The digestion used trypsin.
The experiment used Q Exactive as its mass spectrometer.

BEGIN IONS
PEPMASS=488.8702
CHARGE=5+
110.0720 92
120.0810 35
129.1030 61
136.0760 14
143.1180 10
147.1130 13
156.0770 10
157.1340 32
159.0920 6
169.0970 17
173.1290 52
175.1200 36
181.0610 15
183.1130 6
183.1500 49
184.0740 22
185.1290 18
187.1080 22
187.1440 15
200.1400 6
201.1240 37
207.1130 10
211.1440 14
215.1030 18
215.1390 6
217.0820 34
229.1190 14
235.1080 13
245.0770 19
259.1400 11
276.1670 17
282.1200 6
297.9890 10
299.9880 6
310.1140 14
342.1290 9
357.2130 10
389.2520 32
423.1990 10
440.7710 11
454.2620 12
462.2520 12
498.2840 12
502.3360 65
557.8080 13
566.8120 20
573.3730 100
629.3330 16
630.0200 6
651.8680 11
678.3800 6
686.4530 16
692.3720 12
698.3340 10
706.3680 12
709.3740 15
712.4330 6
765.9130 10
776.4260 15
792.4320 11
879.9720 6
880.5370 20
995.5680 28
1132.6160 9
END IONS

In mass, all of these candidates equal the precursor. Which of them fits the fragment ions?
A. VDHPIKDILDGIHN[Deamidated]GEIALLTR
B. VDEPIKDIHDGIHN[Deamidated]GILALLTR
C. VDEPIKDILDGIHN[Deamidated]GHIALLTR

Answer: C, VDEPIKDILDGIHN[Deamidated]GHIALLTR. The matched b and y ions number 7 for A, 9 for B and 17 for C.

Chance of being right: 99%
Fragment annotation:
110.0720  Imm-H
157.1340  int. IA-CO
175.1200  y1
183.1500  int. PI-CO
185.1290  int. IA
187.1080  a2
187.1440  int. LT-CO
201.1240  int. DI-CO
211.1440  int. PI
215.1030  b2
215.1390  int. LT
217.0820  int. DE-CO
229.1190  int. DI
245.0770  int. DE
259.1400  y2-NH3
276.1670  y2
310.1140  int. HN[Deamidated]G
342.1290  int. DEP
357.2130  int. IKD
389.2520  y3
423.1990  int. DGIH
440.7710  y8 2+
498.2840  y9 2+
502.3360  y4
557.8080  y10-H2O 2+
566.8120  y10 2+
573.3730  y5
651.8680  y12 2+
686.4530  y6
709.3740  y13 2+
765.9130  y14 2+
879.9720  y16 2+
880.5370  y8
995.5680  y9
1132.6160  y10